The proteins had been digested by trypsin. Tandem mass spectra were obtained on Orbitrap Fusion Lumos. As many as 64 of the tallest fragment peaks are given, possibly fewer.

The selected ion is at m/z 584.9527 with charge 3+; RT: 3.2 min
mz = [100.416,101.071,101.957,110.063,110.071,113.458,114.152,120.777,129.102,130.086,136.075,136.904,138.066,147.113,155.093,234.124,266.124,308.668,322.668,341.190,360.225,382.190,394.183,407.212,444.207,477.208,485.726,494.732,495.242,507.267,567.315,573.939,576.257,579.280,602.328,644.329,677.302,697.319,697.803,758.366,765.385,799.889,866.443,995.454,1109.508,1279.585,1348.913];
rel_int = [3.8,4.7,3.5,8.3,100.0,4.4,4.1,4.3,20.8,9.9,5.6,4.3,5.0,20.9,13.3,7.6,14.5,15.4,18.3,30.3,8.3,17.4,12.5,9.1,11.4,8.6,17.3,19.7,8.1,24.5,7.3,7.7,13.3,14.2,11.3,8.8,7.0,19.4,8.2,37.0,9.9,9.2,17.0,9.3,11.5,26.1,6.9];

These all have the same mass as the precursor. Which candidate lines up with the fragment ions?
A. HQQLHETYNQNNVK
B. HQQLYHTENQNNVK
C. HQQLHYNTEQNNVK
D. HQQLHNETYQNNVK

D (HQQLHNETYQNNVK). b and y ion matches: 12 for A, 9 for B, 12 for C and 17 for D.

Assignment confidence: 99%
Fragment ions:
147.113 → y1 +K
360.225 → y3 +NV
602.328 → y5 +QN
765.385 → y6 +Y
866.443 → y7 +T
1109.508 → y9 +NE
266.124 → b2 +HQ
394.183 → b3 +Q
507.267 → b4 +L
644.329 → b5 +H
322.668 → b5++
758.366 → b6 +N
444.207 → b7++ +E
494.732 → b8++ +T
576.257 → b9++ +Y
1279.585 → b10 +Q
697.319 → b11++ +N
129.102 → y1-H2O
130.086 → y1-NH3
799.889 → y13-NH3++
485.726 → b8-H2O++
579.280 → precursor-NH3+++
101.071 → imm Q
110.071 → imm H
136.075 → imm Y